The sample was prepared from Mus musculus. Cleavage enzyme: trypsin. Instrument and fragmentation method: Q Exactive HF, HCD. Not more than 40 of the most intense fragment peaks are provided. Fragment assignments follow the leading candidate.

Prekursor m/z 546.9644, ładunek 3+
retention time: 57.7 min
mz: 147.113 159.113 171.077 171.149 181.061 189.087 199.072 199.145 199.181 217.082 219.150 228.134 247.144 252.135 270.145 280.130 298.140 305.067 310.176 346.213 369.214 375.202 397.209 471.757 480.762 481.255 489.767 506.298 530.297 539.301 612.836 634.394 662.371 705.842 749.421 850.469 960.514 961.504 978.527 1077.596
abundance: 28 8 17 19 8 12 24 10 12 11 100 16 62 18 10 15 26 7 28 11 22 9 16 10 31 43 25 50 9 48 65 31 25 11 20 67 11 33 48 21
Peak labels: [(147.113, "y1"), (310.176, "y2"), (506.298, "y4"), (634.394, "y5"), (749.421, "y6"), (850.469, "y7"), (978.527, "y8"), (489.767, "y8++"), (1077.596, "y9"), (539.301, "y9++"), (612.836, "y10++"), (662.371, "y11++"), (217.082, "b2"), (960.514, "y8-H2O"), (961.504, "y8-NH3"), (480.762, "y8-H2O++"), (481.255, "y8-NH3++"), (530.297, "y9-H2O++"), (199.072, "b2-H2O"), (298.140, "b3-H2O"), (397.209, "b4-H2O"), (189.087, "a2"), (171.149, "VV-CO internal"), (199.145, "VV internal"), (219.150, "VF-CO internal"), (228.134, "VQ internal"), (247.144, "VF internal"), (346.213, "VVF internal"), (375.202, "FVQ internal")]
Interpretation: ESVVFVQTDKPVYK
Estimated probability: 0.99
Mods: none | Elemental formula: C76H119N17O23 | Theoretical neutral mass: 1637.8665 Da | Mass error: +3.0 ppm | Share of listed intensity explained: 87% | Order taken from the database: E1-S2, P11-V12